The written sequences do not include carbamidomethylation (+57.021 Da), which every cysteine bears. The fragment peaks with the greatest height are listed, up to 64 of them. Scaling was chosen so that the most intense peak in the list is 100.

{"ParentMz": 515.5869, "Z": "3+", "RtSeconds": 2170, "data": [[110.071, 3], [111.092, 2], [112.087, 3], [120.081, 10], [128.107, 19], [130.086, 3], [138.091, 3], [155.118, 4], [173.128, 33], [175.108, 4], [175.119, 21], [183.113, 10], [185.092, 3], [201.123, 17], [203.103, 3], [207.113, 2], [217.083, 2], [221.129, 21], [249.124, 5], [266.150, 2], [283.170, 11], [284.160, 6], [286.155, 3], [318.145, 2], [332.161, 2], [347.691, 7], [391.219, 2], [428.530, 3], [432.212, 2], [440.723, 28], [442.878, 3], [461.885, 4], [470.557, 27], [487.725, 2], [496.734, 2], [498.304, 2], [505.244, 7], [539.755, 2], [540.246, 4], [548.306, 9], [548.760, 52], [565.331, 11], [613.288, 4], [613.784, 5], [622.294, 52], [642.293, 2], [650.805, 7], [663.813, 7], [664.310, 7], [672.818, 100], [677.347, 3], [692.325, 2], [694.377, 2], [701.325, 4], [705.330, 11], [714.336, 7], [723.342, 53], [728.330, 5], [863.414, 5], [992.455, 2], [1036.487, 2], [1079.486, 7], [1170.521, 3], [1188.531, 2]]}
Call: VTTFSEGEEPHRR
ID confidence: 99%
Modified residues: none; Chemical formula: C65H101N21O23; Precursor error: +0.6 ppm; Cleavages seen: 9 of 12; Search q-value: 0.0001; Taxon: Dehalobacter restrictus; Stretches of unproven order: G7-E8, P10-R12
Matched peaks:
672.82,y11^2
723.34,y12^2
548.76,y9^2
622.29,y10^2
173.13,a2
440.72,y7^2
175.12,y1
221.13,internal TF-CO
201.12,b2
283.17,y4^2
565.33,y4
120.08,immonium F
183.11,b2-H2O
548.31,y4-NH3
347.69,y5^2
1079.49,y9-NH3
714.34,y12-H2O^2
664.31,y11-NH3^2
505.24,y8^2
663.81,y11-H2O^2
284.16,b3-H2O
863.41,y7-NH3
249.12,internal TF
613.78,y10-NH3^2
540.25,y9-NH3^2
175.11,internal TT-CO
613.29,y10-H2O^2
203.10,internal TT
112.09,immonium R-NH3
185.09,internal TT-H2O
677.35,y5-NH3
110.07,immonium H
992.46,y8-NH3
432.21,y7-NH3^2
496.73,y8-NH3^2
694.38,y5
539.76,y9-H2O^2
217.08,internal SE
391.22,internal PHR

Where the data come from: The sample derives from Dehalobacter restrictus. Enzymatic digestion was performed using trypsin. The instrument in this experiment was Orbitrap Exploris 480; ions were fragmented by HCD.